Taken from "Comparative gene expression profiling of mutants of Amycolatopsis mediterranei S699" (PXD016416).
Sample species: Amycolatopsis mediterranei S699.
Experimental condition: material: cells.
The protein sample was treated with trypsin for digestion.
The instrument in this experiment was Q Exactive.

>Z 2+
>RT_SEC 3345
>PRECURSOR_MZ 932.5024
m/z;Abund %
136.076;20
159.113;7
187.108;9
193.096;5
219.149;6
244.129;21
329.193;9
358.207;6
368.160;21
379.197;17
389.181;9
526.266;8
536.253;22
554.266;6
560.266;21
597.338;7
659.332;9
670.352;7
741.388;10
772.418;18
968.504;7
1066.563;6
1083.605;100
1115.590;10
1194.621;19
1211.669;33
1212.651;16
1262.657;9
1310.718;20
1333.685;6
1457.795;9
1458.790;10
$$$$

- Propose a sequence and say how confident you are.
  SVGYFVQPTILVSDNPK (confidence 90%)

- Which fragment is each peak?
  136.076 [Imm-Y], 159.113 [a2], 187.108 [b2], 244.129 [b3], 358.207 [y3], 368.160 [GYF internal], 389.181 [b4-H2O], 526.266 [a5], 536.253 [b5-H2O], 554.266 [b5], 560.266 [y5], 597.338 [y11-H2O(2+)], 659.332 [y6], 772.418 [y7], 1066.563 [y10-NH3], 1083.605 [y10], 1194.621 [y11-NH3], 1211.669 [y11], 1310.718 [y12], 1457.795 [y13], 1458.790 [y13 iso1]

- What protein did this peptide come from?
  L-glutamate gamma-semialdehyde dehydrogenase (RAM_13525, A0A9R0NV43), residues 403 to 419.

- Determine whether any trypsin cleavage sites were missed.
  None.

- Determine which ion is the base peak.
  m/z 1083.605 is identified as y10, representing the last 10 residues (PTILVSDNPK), charge 1+.

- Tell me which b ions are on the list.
  b2, b3 and b5.